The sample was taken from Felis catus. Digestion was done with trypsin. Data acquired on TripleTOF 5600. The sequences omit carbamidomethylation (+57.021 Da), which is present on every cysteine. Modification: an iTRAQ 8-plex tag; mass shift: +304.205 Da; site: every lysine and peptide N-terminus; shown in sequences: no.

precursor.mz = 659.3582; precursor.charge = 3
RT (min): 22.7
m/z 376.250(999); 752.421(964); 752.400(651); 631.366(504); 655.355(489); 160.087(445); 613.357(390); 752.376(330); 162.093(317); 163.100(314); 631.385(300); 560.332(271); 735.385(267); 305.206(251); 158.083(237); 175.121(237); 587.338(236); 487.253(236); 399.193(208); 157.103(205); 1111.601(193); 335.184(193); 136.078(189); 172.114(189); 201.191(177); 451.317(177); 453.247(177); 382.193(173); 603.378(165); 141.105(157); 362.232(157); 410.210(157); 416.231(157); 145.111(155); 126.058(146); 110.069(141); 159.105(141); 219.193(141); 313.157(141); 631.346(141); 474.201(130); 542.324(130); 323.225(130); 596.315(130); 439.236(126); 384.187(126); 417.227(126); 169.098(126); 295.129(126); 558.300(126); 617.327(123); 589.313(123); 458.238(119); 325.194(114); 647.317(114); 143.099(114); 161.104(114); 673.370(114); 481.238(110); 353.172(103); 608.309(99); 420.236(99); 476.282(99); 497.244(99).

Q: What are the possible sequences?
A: APSAPPGTGALPPAAPSGR (confidence 90%)

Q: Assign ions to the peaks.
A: 175.121 y1, 376.250 b1, 384.187 int. PGTGA, 399.193 y4-17, 416.231 y4, 481.238 int. PPGTGA, 487.253 y5, 542.324 b3-18, 558.300 y6, 560.332 b3, 603.378 a4, 613.357 b4-18, 631.366 b4, 655.355 y7, 673.370 y15^2, 735.385 y8-17, 752.400 y8, 1111.601 b10

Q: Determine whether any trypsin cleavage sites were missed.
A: No missed cleavages.

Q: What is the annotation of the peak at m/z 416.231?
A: You are looking at y4 at m/z 416.231, which corresponds to the last 4 residues (PSGR), charge 1+.